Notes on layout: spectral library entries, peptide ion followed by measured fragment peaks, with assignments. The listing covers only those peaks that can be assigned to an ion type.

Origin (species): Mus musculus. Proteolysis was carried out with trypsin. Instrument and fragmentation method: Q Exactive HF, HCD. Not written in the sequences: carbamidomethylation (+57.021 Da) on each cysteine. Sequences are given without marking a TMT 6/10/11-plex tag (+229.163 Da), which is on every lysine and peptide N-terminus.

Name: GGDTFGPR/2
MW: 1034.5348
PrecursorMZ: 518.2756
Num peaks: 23
120.081 50 immonium F
155.082 14 internal GP
158.093 25 y1-NH3
175.119 36 y1
230.170 53 intact tag
255.145 56 y2-NH3
259.197 6 a1
272.172 16 y2
287.191 7 b1
312.167 58 y3-NH3
329.193 12 y3
344.213 5 b2
459.240 100 b3
476.262 11 y4
532.293 10 a4
542.278 11 b4-H2O
560.288 63 b4
577.309 67 y5
679.362 33 a5
689.347 4 b5-H2O
707.356 21 b5
736.383 5 a6
764.379 23 b6
Confidence: 99%